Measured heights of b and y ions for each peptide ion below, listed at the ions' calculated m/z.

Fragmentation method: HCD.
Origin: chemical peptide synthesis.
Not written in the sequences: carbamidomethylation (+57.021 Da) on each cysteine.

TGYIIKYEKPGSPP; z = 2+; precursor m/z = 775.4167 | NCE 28
	116.071,29 y1
	213.123,100 y2
	322.140,65 b3
	435.224,57 b4
	454.230,29 y5
	548.308,21 b5
	711.367,26 y7
	874.430,42 y8
	968.509,24 b8
	1002.525,46 y9
	1337.710,37 b12

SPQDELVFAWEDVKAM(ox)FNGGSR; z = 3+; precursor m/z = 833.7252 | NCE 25
	185.092,15 b2
	313.151,7 b3
	428.178,23 b4
	492.240,12 y9^2
	541.774,28 y10^2
	557.220,30 b5
	663.809,12 y12^2
	670.304,19 b6
	756.849,14 y13^2
	769.373,19 b7
	784.341,11 y7
	792.367,43 y14^2
	855.378,15 y8
	865.901,100 y15^2
	915.436,43 y16^2
	916.441,29 b8
	971.978,45 y17^2
	1036.499,35 y18^2
	1062.491,21 b18^2
	1094.012,57 y19^2
	1158.042,23 y20^2

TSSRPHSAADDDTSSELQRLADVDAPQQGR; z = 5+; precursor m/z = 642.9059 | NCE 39
	175.119,51 y1
	189.087,16 b2
	232.140,14 y2
	293.159,61 y5^2
	328.677,5 y6^2
	333.670,11 b6^2
	360.199,26 y3
	377.186,18 b7^2
	412.704,13 b8^2
	432.220,16 b4
	448.223,13 b9^2
	488.258,36 y4
	505.736,20 b10^2
	563.250,24 b11^2
	585.310,100 y5
	620.763,48 b12^2
	656.347,25 y6
	666.332,22 b6
	671.287,14 b13^2
	727.379,5 y13^2
	771.374,20 y7
	783.921,7 y14^2
	796.374,6 y22^3
	824.401,10 b8
	870.443,6 y8
	891.958,7 y16^2
	895.438,9 b9
	1010.465,10 b10
	1125.492,7 b11
	1171.036,10 b22^2
	1240.519,11 b12

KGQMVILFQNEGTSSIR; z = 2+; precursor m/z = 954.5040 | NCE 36
	175.119,47 y1
	544.291,19 b5
	620.336,19 y6
	657.375,37 b6
	770.459,13 b7
	863.422,13 y8
	991.480,38 y9
	1138.549,100 y10
	1251.633,81 y11
	1364.717,76 y12
	1463.785,17 y13
	1594.826,14 y14

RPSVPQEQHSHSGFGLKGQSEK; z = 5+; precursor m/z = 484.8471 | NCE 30
	147.113,28 y1
	254.161,19 b2
	341.193,68 b3
	363.187,6 y3
	423.738,6 y8^2
	440.262,100 b4
	497.272,7 y9^2
	500.251,11 y14^3
	530.270,6 b9^2
	544.594,5 b15^3
	548.267,25 y5
	569.299,15 y11^2
	585.952,16 y16^3
	628.638,6 y17^3
	637.828,9 y12^2
	642.316,12 b11^2
	660.989,65 y18^3
	676.362,13 y6
	681.344,9 y13^2
	749.873,6 y14^2
	846.468,7 y8

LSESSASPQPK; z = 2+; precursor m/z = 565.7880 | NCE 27
	147.113,2 y1
	201.123,49 b2
	244.166,35 y2
	330.166,9 b3
	357.693,2 y7^2
	372.224,2 y3
	401.209,3 y8^2
	417.198,9 b4
	465.730,7 y9^2
	469.277,45 y4
	504.230,3 b5
	509.246,8 y10^2
	556.309,55 y5
	575.267,2 b6
	627.346,45 y6
	662.299,3 b7
	714.378,57 y7
	801.410,100 y8
	887.411,8 b9
	930.453,74 y9
	1017.485,60 y10

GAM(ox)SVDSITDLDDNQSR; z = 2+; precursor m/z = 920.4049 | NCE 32
	129.066,3 b2
	175.119,9 y1
	262.151,10 y2
	276.101,30 b3
	363.133,17 b4
	390.210,5 y3
	462.202,7 b5
	504.252,44 y4
	532.236,2 y9^2
	577.229,5 b6
	619.279,37 y5
	664.261,3 b7
	734.306,30 y6
	847.390,45 y7
	856.376,1 y15^2
	878.392,1 b9
	962.417,33 y8
	1063.465,100 y9
	1106.503,1 b11
	1176.549,25 y10
	1263.581,43 y11
	1378.608,83 y12
	1477.677,11 y13
	1564.708,19 y14

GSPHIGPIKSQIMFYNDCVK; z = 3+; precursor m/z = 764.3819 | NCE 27
	136.075,6 immonium Y
	147.113,9 y1
	379.172,30 b4
	406.212,10 y3
	473.210,5 y7^2
	492.257,39 b5
	538.731,5 y8^2
	549.278,13 b6
	551.804,16 b11^2
	608.346,29 b12^2
	635.282,19 y5
	673.866,17 b13^2
	747.400,16 b14^2
	759.415,20 b8
	766.865,13 y12^2
	798.345,35 y6
	828.932,6 b15^2
	871.934,26 y14^2
	887.510,11 b9
	900.445,100 y15^2
	943.467,9 b17^2
	945.413,58 y7
	956.987,52 y16^2
	1023.482,6 b18^2
	1025.516,20 y17^2
	1076.454,65 y8
	1189.538,20 y9
	1404.629,15 y11

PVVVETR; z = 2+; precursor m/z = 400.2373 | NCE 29
	175.119,7 y1
	197.128,33 b2
	276.167,9 y2
	296.197,6 b3
	395.265,1 b4
	405.209,8 y3
	504.278,31 y4
	603.346,100 y5
	702.414,35 y6

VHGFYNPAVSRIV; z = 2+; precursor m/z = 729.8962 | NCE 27
	118.086,1 y1
	231.170,1 y2
	237.135,87 b2
	294.156,20 b3
	371.235,1 y7^2
	387.271,1 y3
	441.224,15 b4
	474.303,12 y4
	573.372,3 y5
	604.288,10 b5
	611.833,1 y11^2
	614.815,8 b11^2
	644.409,2 y6
	671.357,13 b12^2
	680.362,86 y12^2
	718.331,18 b6
	741.462,38 y7
	815.383,1 b7
	855.505,21 y8
	886.421,2 b8
	985.489,5 b9
	1018.568,25 y9
	1072.521,1 b10
	1165.636,13 y10
	1222.658,100 y11

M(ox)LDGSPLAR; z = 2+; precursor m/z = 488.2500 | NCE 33
	175.119,16 y1
	228.650,7 y4^2
	246.156,7 y2
	261.127,25 b2
	359.240,6 y3
	376.154,10 b3
	456.293,24 y4
	543.325,7 y5
	600.346,69 y6
	715.373,100 y7
	828.457,20 y8

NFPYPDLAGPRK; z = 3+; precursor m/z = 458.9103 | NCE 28
	147.113,8 y1
	229.148,1 y4^2
	262.119,22 b2
	264.666,1 y5^2
	321.208,6 y6^2
	359.171,2 b3
	378.722,2 y7^2
	400.267,3 y3
	427.248,97 y8^2
	457.288,14 y4
	508.780,46 y9^2
	528.325,14 y5
	557.306,100 y10^2
	630.840,3 y11^2
	641.409,13 y6
	756.436,7 y7
	853.489,95 y8
	1016.552,4 y9

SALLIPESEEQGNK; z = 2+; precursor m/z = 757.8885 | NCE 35
	147.113,19 y1
	159.076,17 b2
	261.156,4 y2
	272.160,100 b3
	385.245,41 b4
	446.236,8 y4
	498.329,5 b5
	509.228,6 y9^2
	575.278,7 y5
	791.353,12 y7
	1017.448,62 y9
	1130.532,9 y10

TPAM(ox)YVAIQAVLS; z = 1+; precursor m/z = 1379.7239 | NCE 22
	417.180,1 b4
	517.298,1 y5
	580.244,4 b5
	630.382,1 y6
	679.312,20 b6
	750.349,19 b7
	800.488,1 y8
	863.433,47 b8
	991.492,30 b9
	1062.529,44 b10
	1161.597,100 b11
	1274.681,65 b12